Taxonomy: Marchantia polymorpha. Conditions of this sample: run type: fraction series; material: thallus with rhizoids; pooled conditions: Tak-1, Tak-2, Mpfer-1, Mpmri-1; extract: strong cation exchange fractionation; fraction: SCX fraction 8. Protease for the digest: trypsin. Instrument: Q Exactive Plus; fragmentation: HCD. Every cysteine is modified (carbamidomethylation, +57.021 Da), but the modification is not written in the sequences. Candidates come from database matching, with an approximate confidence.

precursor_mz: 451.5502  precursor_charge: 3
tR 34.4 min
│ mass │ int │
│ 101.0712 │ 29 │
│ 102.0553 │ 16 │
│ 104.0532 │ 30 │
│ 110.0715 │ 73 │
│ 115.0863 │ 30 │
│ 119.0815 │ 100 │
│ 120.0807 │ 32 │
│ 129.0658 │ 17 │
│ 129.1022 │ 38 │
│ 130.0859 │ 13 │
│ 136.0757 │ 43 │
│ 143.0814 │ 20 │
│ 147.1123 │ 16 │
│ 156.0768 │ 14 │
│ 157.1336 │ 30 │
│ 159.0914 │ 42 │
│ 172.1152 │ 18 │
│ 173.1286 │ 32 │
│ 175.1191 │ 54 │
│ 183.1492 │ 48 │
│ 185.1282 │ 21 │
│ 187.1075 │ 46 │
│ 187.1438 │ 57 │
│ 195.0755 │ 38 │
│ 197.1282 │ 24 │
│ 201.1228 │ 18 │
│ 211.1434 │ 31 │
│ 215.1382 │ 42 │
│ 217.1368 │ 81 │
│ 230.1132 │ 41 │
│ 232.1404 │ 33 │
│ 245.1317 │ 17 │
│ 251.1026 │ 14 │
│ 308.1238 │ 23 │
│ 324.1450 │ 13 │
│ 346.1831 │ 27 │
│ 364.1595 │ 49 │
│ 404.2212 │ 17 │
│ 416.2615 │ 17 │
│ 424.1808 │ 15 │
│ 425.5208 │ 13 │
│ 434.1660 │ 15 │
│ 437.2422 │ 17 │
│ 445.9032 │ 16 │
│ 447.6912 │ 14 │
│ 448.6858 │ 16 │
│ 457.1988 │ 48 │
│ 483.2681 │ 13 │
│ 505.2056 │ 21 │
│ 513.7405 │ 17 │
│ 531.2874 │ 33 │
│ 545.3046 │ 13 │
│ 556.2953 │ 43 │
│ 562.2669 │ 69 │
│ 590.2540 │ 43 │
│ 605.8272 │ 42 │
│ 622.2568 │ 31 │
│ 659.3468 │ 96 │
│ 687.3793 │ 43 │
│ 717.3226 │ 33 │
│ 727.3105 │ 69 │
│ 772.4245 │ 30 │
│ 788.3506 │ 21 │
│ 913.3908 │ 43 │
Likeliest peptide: TQPLWHEDNGR
Conf.: 99%
Next best: none
PTMs: none | Molecular formula: C58H85N19O19 | Precursor error: +1.4 ppm | Share of listed intensity explained: 32% | Cleavages seen: 8 of 10 | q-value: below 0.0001 | Order not shown by the fragments: T1-Q2, E7-D8
Fragment matches: Q immonium = 101.0712, E immonium = 102.0553, H immonium = 110.0715, W immonium = 159.0914, y(1) = 175.1191, b(2) = 230.1132, y(2) = 232.1404, y(3) = 346.1831, y(6)^2+ = 364.1595, y(7)-NH3^2+ = 448.6858, y(7)^2+ = 457.1988, y(8)^2+ = 513.7405, y(9)^2+ = 562.2669, y(5) = 590.2540, y(6) = 727.3105, y(7) = 913.3908